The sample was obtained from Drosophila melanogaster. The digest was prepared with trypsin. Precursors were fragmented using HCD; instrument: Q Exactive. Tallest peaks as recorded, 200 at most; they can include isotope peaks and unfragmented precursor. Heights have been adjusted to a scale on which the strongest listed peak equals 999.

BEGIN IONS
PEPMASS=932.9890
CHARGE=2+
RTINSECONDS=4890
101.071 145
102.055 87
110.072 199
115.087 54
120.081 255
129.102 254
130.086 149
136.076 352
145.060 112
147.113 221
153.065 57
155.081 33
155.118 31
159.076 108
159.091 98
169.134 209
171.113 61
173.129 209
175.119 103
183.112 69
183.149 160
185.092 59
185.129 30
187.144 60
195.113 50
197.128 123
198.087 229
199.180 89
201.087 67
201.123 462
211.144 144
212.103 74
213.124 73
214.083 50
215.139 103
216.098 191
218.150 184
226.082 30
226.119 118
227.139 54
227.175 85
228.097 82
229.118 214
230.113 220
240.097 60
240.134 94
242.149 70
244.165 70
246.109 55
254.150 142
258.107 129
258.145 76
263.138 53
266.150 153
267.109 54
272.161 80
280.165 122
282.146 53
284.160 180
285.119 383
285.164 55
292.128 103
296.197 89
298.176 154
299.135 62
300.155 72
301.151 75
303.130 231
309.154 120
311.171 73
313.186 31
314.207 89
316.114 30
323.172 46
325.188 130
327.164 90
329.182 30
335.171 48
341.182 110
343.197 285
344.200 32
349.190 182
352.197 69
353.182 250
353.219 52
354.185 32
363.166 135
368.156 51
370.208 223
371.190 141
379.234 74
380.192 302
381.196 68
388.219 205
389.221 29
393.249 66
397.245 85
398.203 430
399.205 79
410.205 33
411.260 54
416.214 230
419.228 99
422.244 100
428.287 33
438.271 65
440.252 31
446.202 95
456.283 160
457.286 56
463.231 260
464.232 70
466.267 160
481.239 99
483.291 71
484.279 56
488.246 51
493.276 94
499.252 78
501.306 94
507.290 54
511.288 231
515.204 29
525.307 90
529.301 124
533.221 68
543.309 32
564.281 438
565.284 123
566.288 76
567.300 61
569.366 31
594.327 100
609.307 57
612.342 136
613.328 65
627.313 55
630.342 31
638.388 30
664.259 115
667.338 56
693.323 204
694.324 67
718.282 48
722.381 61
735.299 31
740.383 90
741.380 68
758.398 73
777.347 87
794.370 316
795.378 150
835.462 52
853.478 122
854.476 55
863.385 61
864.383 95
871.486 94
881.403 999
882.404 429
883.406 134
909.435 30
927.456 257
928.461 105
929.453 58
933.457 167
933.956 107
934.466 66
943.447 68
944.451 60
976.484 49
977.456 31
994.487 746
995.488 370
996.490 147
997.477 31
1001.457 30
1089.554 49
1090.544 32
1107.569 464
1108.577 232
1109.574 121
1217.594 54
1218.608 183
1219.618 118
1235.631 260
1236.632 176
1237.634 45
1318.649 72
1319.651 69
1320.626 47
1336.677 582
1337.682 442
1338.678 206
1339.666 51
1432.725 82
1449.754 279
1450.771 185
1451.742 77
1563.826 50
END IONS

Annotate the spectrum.
147.113 = y1 +K | 218.150 = y2 +A | 349.190 = y3 +M | 463.231 = y4 +N | 564.281 = y5 +T | 693.323 = y6 +E | 794.370 = y7 +T | 881.403 = y8 +S | 994.487 = y9 +I | 1107.569 = y10 +L | 1235.631 = y11 +Q | 1336.677 = y12 +T | 1449.754 = y13 +L | 145.060 = b2 +GS | 216.098 = b3 +A | 303.130 = b4 +S | 416.214 = b5 +L | 529.301 = b6 +L | 630.342 = b7 +T | 758.398 = b8 +Q | 871.486 = b9 +L | 129.102 = y1-H2O | 130.086 = y1-NH3 | 201.123 = y2-NH3 | 446.202 = y4-NH3 | 777.347 = y7-NH3 | 863.385 = y8-H2O | 864.383 = y8-NH3 | 976.484 = y9-H2O | 977.456 = y9-NH3 | 1089.554 = y10-H2O | 1090.544 = y10-NH3 | 1218.608 = y11-NH3 | 609.307 = y11-H2O++ | 1432.725 = y13-NH3 | 198.087 = b3-H2O | 285.119 = b4-H2O | 398.203 = b5-H2O | 511.288 = b6-H2O | 853.478 = b9-H2O | 388.219 = a5 | 501.306 = a6 | 159.076 = SA internal | 187.144 = LT-CO internal | 197.128 = LT-H2O internal | 199.180 = LL-CO internal | 212.103 = TQ-H2O internal | 215.139 = LT internal | 227.175 = LL internal | 228.097 = SAS-H2O internal | 230.113 = TQ internal | 242.149 = QL internal | 246.109 = SAS internal | 254.150 = ASL-H2O internal | 272.161 = ASL internal | 296.197 = SLL-H2O internal | 314.207 = SLL internal | 325.188 = LTQ-H2O internal | 343.197 = LTQ internal | 456.283 = LLTQ internal | 101.071 = immonium Q | 102.055 = immonium E | 344.200 = LTQ internal 13C | 389.221 = a5 13C | 399.205 = b5-H2O 13C | 457.286 = LLTQ internal 13C | 464.232 = y4 13C | 565.284 = y5 13C | 566.288 = y5 13C2 | 694.324 = y6 13C | 795.378 = y7 13C | 854.476 = b9-H2O 13C | 882.404 = y8 13C | 883.406 = y8 13C2 | 995.488 = y9 13C | 996.490 = y9 13C2 | 1108.577 = y10 13C | 1109.574 = y10 13C2 | 1219.618 = y11-NH3 13C | 1236.632 = y11 13C | 1237.634 = y11 13C2 | 1337.682 = y12 13C | 1338.678 = y12 13C2

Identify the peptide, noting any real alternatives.
GSASLLTQLISTETNMAK, very strong, 99%

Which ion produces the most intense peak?
Peak at m/z 881.403, assigned y8: the last 8 residues (STETNMAK), charge 1+.

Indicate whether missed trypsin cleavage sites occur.
No missed cleavages.

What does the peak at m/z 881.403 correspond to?
m/z: 881.403 | Ion: y8 | Description: the last 8 residues (STETNMAK), charge 1+